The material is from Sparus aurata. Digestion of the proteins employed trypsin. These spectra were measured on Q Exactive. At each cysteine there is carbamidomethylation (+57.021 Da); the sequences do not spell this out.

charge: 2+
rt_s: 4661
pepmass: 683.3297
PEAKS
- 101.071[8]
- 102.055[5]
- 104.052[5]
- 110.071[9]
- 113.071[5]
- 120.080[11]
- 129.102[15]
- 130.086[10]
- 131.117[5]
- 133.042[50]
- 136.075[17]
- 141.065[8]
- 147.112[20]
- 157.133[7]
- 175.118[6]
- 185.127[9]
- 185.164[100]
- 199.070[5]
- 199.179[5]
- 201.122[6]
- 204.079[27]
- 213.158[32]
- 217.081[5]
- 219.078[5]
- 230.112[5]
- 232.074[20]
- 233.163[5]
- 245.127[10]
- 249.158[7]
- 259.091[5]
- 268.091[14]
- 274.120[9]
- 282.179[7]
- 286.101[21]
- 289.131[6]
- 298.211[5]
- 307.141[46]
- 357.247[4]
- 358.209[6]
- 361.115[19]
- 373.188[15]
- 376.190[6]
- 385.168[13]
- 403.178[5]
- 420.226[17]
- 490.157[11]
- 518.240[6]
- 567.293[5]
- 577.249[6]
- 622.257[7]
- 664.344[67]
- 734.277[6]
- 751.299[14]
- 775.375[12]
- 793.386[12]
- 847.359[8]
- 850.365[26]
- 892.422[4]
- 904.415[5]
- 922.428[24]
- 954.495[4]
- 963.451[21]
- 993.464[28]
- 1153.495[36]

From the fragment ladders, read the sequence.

The neutral mass calculated from the precursor m/z 683.3297 and charge 2+ is 1364.645 Da.

y series, reading in from the C-terminus, initial value water plus a proton (19.018):
y1 147.112: +128.094 = K
y2 307.141: +160.029 = C(+57.02)
y3 420.226: +113.085 = L/I
y4 567.293: +147.067 = F
y5 664.344: +97.051 = P
y6 793.386: +129.042 = E
y7 922.428: +129.042 = E
y8 993.464: +71.036 = A
y9 1153.495: +160.031 = C(+57.02)
Final y -> MH+: 212.16 = a gap consistent with L/I + V

b ladder, starting at 1.007 for a proton, read from the N-terminus:
b2 213.158: +212.151 = a gap consistent with L/I + V
b3 373.188: +160.030 = C(+57.02)

These steps get as far as <gap 212.151>CAEEPFLCK, leaving the gaps open. I and L are not distinguished.

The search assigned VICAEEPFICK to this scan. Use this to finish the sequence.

212.151: VI, 212.152 by calculation
Total: 1364.647 Da calculated, 1364.645 Da from the precursor.

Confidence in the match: 99%
Annotation: 102.055 is imm(E), 120.080 is imm(F), 129.102 is y1-H2O, 130.086 is y1-NH3, 133.042 is imm(C(cam)), 147.112 is y1, 185.164 is a2, 204.079 is internal-CA-CO, 213.158 is b2, 232.074 is internal-CA, 245.127 is internal-PF, 259.091 is internal-EE, 274.120 is internal-IC, 289.131 is y2-H2O, 307.141 is y2, 358.209 is internal-PFI, 361.115 is internal-CAE, 373.188 is b3, 420.226 is y3, 490.157 is internal-CAEE, 518.240 is internal-PFIC, 567.293 is y4, 577.249 is y9++, 664.344 is y5, 775.375 is y6-H2O, 793.386 is y6, 904.415 is y7-H2O, 922.428 is y7, 993.464 is y8, 1153.495 is y9